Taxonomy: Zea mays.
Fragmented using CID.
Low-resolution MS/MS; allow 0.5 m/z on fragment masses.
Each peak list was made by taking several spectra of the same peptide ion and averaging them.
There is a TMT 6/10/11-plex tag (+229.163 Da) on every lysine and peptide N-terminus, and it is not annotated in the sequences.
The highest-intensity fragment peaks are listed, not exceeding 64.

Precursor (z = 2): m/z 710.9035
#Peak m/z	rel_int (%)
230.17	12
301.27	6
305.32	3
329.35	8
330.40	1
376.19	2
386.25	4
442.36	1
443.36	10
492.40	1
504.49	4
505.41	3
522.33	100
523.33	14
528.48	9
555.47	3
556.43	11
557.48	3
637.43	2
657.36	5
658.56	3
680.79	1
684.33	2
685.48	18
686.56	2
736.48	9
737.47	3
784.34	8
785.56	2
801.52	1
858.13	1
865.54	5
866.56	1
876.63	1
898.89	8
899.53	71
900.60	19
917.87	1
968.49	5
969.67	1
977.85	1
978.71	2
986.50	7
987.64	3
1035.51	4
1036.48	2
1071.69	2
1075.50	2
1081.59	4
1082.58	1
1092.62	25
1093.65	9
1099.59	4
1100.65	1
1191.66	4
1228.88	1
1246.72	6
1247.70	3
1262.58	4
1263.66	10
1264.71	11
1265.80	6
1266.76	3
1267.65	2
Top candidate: VGGIEVDSLFR (0.99)
Modifications: only the fixed ones; Chemical formula: C61[13C]4H106N15[15N]O19; Stretches of unproven order: V6-D7
Labelled peaks:
y4+ 522.33
y6+ 736.48
y7+ 865.54
y8+ 978.71
y9+ 1035.51
y10+ 1092.62
b1+ 329.35
b2+ 386.25
b3+ 443.36
b4+ 556.43
b5+ 685.48
b7+ 899.53
b8+ 986.50
b9+ 1099.59
b10+ 1246.72
y4-H2O+ 504.49
y10-NH3+ 1075.50
b8-H2O+ 968.49
b9-H2O+ 1081.59
a1+ 301.27
a4+ 528.48
a9+ 1071.69
y4+ M+1 523.33
b4+ M+1 557.48
b5+ M+1 686.56
y6+ M+1 737.47
y7+ M+1 866.56
b7+ M+1 900.60
b8-H2O+ M+1 969.67
b8+ M+1 987.64
y9+ M+1 1036.48
b9-H2O+ M+1 1082.58
y10+ M+1 1093.65
b9+ M+1 1100.65
b10+ M+1 1247.70